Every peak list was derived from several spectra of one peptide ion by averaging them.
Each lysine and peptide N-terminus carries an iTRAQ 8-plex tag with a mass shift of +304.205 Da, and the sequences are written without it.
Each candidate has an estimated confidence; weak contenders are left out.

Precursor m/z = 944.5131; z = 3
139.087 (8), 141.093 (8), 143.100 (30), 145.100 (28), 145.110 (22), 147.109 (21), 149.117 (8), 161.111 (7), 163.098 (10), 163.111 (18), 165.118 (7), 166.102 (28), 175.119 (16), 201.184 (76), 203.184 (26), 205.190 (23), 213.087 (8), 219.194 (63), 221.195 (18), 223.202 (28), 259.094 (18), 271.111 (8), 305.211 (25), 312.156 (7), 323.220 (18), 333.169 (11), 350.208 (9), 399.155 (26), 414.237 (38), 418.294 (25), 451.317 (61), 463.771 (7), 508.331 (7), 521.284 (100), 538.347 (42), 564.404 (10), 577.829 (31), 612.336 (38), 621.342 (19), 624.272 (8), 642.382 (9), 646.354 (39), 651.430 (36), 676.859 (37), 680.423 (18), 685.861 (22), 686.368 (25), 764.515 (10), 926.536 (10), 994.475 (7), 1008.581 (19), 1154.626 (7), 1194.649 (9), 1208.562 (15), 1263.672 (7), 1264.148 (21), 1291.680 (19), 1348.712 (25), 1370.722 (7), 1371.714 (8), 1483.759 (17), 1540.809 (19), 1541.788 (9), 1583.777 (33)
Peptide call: ISHGQVDLSELGPN(deam)ADELLSK
Estimated probability: 0.99
Close rivals: none found
Monoisotopic mass: 2830.5174 Da
Share of listed intensity explained: 53%
Protein: Glutamine--fructose-6-phosphate aminotransferase [isomerizing] (glmS, P17169)
Position in protein: 272-292
Annotated peaks: 213.087 [internal PN(deam)], 305.211 [whole tag], 350.208 [b_4(2+)], 399.155 [internal PN(deam)AD], 414.237 [b_5(2+)], 418.294 [b_1], 451.317 [y_1], 463.771 [b_6(2+)], 521.284 [b_7(2+)], 538.347 [y_2], 577.829 [b_8(2+)], 612.336 [b_9-18(2+)], 621.342 [b_9(2+)], 642.382 [b_3], 646.354 [y_9(2+)], 651.430 [y_3], 676.859 [b_10-18(2+)], 685.861 [b_10(2+)], 686.368 [b_10(2+) M+1], 764.515 [y_4], 926.536 [b_6], 1008.581 [y_6], 1154.626 [b_8], 1194.649 [y_8], 1291.680 [y_9], 1348.712 [y_10], 1370.722 [b_10], 1371.714 [b_10 M+1], 1540.809 [b_12], 1541.788 [b_12 M+1]

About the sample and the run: Species sampled: Escherichia coli. Which fragmentation method? HCD.